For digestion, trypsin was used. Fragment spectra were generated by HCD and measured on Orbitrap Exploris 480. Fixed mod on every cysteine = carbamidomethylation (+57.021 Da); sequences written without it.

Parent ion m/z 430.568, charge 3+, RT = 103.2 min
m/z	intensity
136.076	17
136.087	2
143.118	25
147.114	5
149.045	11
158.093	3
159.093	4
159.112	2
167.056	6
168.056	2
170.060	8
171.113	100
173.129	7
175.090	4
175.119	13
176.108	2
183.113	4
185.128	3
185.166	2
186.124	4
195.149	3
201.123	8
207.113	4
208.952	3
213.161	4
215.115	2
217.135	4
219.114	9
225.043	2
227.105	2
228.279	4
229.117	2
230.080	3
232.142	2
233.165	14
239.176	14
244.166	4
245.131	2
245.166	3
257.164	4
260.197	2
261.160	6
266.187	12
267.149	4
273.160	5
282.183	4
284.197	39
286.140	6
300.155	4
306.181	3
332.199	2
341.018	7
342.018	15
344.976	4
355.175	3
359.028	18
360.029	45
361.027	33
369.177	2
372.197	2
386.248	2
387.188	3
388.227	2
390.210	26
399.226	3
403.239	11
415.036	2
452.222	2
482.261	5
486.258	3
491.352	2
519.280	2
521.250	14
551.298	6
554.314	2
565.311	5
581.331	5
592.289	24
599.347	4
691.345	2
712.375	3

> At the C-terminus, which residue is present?
Arginine [R].

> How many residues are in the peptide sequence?
13 residues in total.

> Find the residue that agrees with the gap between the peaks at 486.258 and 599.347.
For a gap of 113.089, the match is leucine or isoleucine (L/I), with residue mass 113.084.

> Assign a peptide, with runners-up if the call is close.
VTVADLVAMGTGR
Reliability: 99%

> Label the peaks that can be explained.
390.210 -> y(4), 592.289 -> y(6), 521.250 -> y(5), 175.119 -> y(1), 201.123 -> b(2), 173.129 -> a(2), 581.331 -> b(6)-18, 282.183 -> b(3)-18, 183.113 -> b(2)-18, 599.347 -> b(6), 158.093 -> y(1)-17, 486.258 -> b(5), 372.197 -> y(4)-18, 232.142 -> y(2), 691.345 -> y(7), 215.115 -> y(2)-17

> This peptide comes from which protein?
DRBM domain-containing protein (100499495, A0A8R2C8X4), residues 112 to 124.

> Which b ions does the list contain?
b2, b5 and b6.

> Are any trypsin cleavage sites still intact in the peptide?
No.

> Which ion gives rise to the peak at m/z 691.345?
The m/z 691.345 peak is y(7), meaning the last 7 residues (VAMGTGR), charge 1+.